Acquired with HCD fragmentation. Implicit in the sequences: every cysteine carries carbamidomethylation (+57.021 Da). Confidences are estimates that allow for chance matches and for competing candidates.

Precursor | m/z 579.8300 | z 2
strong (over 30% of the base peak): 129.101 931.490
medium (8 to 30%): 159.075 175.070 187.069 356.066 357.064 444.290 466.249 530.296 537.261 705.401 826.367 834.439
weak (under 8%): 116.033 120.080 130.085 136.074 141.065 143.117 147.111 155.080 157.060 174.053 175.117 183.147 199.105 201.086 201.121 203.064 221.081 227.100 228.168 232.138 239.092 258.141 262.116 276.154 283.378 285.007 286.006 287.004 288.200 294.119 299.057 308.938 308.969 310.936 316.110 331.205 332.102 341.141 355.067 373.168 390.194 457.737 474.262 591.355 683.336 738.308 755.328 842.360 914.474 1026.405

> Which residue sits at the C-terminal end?
R, that is, arginine.

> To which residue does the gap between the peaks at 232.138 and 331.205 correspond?
A gap of 99.067 fits valine (V), residue mass 99.068.

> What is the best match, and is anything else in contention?
  VKPENFLVGR (prob. 99%)

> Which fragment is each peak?
F immonium: 120.08
y1: 175.12
int. PE-CO: 199.11
int. PE: 227.10
b2: 228.17
y2: 232.14
int. NF: 262.12
y3: 331.21
int. PEN: 341.14
y4: 444.29
y8-NH3^2: 457.74
y8^2: 466.25
y9^2: 530.30
y5: 591.36
y6: 705.40
y7: 834.44
y8: 931.49

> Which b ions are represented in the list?
b2.

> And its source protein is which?
Casein kinase I isoform gamma-2 (CSNK1G2, P78368), residues 166 to 175.